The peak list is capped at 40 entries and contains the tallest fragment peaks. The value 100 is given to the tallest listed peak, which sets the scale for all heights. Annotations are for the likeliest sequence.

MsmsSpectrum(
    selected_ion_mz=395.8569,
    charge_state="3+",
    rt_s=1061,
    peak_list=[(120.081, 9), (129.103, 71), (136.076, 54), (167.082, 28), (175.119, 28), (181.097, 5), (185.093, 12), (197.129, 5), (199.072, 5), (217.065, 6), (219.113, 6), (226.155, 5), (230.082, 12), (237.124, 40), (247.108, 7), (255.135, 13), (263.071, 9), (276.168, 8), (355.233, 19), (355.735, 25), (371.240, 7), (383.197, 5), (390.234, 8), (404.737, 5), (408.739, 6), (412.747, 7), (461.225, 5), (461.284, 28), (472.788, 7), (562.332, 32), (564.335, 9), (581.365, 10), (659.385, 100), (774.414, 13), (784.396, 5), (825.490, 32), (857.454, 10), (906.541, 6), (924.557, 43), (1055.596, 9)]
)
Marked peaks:
175.119 → y_1 +R
276.168 → y_2 +T
461.284 → y_4 +GK
562.332 → y_5 +T
659.385 → y_6 +P
774.414 → y_7 +D
461.225 → y_8(2+) +M(ox)
857.454 → y_8-64
247.108 → b_2-18
237.124 → a_2
263.071 → int M(ox)D
136.076 → immonium Y
Call: TYM(ox)DPTGKTR
Estimated confidence: high
PTMs: oxidation on M3; Elemental formula: C49H80N14O18S; Theoretical neutral mass: 1184.5496 Da; Precursor mass error: -0.6 ppm; Matched intensity: 47%; Bond coverage: 7 of 9; Source protein: ADP-sugar pyrophosphatase (NUDT5, Q9UKK9); Position in protein: 35-44; Protein's organism: Homo sapiens; Stretches of unproven order: T1-Y2, G7-K8

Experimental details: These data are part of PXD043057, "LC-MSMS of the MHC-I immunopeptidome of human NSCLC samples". Sample origin: Homo sapiens. Conditions of this sample: material: lung tumor tissue; clinical group: non-small cell lung carcinoma; extract: MHC class I immunoprecipitation (W6/32), eluted peptides. The peptides went into the measurement without being digested by a protease. The mass spectrometer used for acquisition was orbitrap.